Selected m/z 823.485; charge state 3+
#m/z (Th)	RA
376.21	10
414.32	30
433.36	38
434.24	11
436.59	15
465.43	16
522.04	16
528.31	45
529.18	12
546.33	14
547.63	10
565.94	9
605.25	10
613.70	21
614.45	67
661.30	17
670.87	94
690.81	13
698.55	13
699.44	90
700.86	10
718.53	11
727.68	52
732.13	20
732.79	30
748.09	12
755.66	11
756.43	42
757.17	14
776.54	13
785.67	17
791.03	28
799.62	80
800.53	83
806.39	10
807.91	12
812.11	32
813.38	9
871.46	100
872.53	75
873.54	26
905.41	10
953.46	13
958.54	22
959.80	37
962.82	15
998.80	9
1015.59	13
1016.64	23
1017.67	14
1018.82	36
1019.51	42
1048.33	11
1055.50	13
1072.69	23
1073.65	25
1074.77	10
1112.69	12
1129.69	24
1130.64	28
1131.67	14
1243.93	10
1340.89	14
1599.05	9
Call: [TMT6plex]-ALNPNW[Trp->Kynurenin]ILAIGGGSPIDLGK[TMT6plex]
Reliability: 85%
Also possible: n/a
Formula: C107[13C]8H188N26[15N]2O31; Monoisotopic mass: 2467.4204 Da; Share of listed intensity explained: 43%; Protein: Long-chain primary alcohol dehydrogenase AdhA (PAPYR_3614, A0ABQ8UM26); Residues: 112-131; Precursor neutral mass: 2467.433 Da
Fragment assignments:
376.21  y1
433.36  y2
546.33  y3
871.46  y6
436.59  y6++
958.54  y7
1015.59  y8
1072.69  y9
1129.69  y10
414.32  b2
528.31  b3
465.43  b6++
670.87  b10++
727.68  b12++
756.43  b13++
799.62  b14++
1018.82  b18++
1112.69  y10-NH3
718.53  b12-H2O++
661.30  y4 or b10-H2O++
434.24  y2 13C
529.18  b3 13C

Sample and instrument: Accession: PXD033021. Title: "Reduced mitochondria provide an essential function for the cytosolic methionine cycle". The sample under study is from Paratrimastix pyriformis. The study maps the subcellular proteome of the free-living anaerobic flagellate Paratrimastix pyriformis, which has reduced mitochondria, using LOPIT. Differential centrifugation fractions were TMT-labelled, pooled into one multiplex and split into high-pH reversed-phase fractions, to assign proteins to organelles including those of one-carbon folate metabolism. Conditions of this sample: material: cells; tmt channels: differential centrifugation subcellular fractions (LOPIT). Peptides were generated by digestion with trypsin. Acquisition details: instrument Orbitrap Fusion, fragmentation CID. Fragment masses are of low resolution, good to about 0.5 m/z.